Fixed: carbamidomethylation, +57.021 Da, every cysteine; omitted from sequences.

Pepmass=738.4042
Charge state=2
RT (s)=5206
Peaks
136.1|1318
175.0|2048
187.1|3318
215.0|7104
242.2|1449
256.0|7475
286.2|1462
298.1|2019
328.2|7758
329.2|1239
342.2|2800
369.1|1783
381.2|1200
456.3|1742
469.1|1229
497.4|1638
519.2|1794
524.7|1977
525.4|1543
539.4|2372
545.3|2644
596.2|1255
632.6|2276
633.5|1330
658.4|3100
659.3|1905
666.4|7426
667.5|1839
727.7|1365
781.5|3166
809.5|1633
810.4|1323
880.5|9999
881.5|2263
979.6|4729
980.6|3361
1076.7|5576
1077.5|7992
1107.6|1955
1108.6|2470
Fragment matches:
* 880.5 = y7+
* 256.0 = b3+
* 666.4 = y5+
* 979.6 = y8+
* 980.6 = y8+ iso1
* 781.5 = y6+
* 342.2 = y3-NH3+
* 881.5 = y7+ iso1
* 175.0 = y1+
* 1107.6 = y9+
* 667.5 = y5+ iso1
* 519.2 = y4+
* 369.1 = b4+
* 497.4 = b5+
Likeliest peptide: AALLQVVDFCIAR
Estimated probability: 0.99
Runners-up: -
Calculated mass: 1474.7966 Da
Mass error: -1.9 ppm
Intensity explained: 43%
Backbone bonds with an ion: 8 of 12
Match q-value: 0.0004
Observed mass: 1474.794 Da
Order not fixed by the main ion series: A1-L3, C10-A12

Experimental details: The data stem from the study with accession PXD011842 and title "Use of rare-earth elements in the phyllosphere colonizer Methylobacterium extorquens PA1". The sample was prepared from Methylorubrum extorquens PA1. Experimental condition: strain: PA1; material: bacterial cells. The digestion used trypsin. Instrument: Orbitrap Fusion (fragmentation by HCD). Fragment masses are of low resolution, good to about 0.5 m/z.